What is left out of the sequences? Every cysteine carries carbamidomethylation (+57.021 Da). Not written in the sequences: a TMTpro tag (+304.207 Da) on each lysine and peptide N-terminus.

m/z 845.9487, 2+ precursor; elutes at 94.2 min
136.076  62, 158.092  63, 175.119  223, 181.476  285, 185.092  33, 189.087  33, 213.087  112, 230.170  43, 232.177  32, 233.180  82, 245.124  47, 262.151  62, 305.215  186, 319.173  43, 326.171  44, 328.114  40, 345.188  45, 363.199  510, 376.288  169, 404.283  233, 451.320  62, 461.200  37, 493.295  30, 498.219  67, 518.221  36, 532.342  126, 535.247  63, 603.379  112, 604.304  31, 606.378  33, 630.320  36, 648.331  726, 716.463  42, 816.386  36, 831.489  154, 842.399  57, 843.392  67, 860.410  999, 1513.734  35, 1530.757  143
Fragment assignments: 175.12 is y1 +R, 262.15 is y2 +S, 363.20 is y3 +T, 535.25 is y5 +GD, 648.33 is y6 +I, 860.41 is y8 +PD, 404.28 is b1 +V, 532.34 is b2 +Q, 603.38 is b3 +A, 716.46 is b4 +L, 831.49 is b5 +D, 158.09 is y1-NH3, 245.12 is y2-NH3, 345.19 is y3-H2O, 461.20 is y4-NH3, 518.22 is y5-NH3, 630.32 is y6-H2O, 842.40 is y8-H2O, 843.39 is y8-NH3, 376.29 is a1, 185.09 is internal-DP-CO, 189.09 is internal-TS, 213.09 is internal-DP, 326.17 is internal-LDP, 328.11 is internal-DPD, 498.22 is internal-PDIGD, 305.22 is tag ion
Candidate peptides:
#1 VQALDPDIGDTSR (confidence 99%)
Formula: C65[13C]7H120N18[15N]2O26 | Monoisotopic mass: 1689.8858 Da | Precursor error: -1.8 ppm | Matched intensity: 82% | Bond coverage: 10 of 12 | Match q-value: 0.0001 | Taxon: Mus musculus | Observed mass: 1689.883 Da

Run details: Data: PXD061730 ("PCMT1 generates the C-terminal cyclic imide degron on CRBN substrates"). The study covers Homo sapiens and Mus musculus. Recorded for this sample: run type: fraction series; material: hippocampus; tmt channels: wild type and Crbn knockout mice (4 each); fraction: 14. Peptides were generated by digestion with trypsin. Fragmentation: HCD; instrument: Orbitrap Eclipse.